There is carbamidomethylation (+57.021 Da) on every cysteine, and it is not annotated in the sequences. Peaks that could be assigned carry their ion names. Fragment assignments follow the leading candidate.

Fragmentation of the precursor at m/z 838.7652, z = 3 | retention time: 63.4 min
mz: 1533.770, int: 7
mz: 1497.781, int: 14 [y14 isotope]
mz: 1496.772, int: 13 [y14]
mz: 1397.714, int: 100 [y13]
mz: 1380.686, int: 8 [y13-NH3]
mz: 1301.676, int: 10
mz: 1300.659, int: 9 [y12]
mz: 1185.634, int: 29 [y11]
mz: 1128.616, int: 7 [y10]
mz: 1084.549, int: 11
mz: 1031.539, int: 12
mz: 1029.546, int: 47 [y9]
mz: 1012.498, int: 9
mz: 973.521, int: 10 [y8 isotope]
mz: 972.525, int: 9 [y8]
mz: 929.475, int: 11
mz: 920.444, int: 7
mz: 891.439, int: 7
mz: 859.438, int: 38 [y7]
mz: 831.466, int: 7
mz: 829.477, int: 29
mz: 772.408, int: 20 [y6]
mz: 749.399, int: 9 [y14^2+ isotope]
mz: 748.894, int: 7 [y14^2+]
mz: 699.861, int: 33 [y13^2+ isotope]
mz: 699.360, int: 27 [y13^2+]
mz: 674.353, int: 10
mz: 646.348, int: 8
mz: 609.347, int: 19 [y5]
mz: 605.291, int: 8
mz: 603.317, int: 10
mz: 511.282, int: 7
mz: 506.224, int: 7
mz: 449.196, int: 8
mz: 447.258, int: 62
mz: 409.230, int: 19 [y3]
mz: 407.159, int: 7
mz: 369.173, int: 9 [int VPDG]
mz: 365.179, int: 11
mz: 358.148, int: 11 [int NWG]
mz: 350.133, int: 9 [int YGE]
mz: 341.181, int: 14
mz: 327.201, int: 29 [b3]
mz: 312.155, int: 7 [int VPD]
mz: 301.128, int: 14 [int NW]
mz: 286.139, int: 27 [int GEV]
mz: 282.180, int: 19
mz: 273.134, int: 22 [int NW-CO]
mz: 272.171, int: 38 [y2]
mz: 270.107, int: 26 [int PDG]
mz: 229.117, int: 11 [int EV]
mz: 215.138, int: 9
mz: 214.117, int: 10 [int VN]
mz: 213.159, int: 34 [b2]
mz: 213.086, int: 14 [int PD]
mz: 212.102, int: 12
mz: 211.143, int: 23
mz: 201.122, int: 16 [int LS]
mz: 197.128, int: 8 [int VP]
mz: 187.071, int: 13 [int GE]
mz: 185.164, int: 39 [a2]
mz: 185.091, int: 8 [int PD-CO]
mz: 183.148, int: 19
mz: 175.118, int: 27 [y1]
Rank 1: IVNWGYGEVVPDGVGLSYSIHPR
Est. probability: 0.99
Alternatives: none close
Theoretical neutral mass: 2513.2703 Da | Error: +1.4 ppm | Backbone bonds with an ion: 15 of 22 | Protein match: Carnitine o-acetyltransferase (CAT2, B7G5X2) | Organism: Phaeodactylum tricornutum | Measured neutral mass: 2513.274 Da

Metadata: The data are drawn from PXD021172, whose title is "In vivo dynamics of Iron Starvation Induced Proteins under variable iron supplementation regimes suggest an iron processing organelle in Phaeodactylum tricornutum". The sample analysed here came from Phaeodactylum tricornutum. Conditions of this sample: material: cells. The enzyme used for digestion was trypsin. Spectrometer: Q Exactive Plus.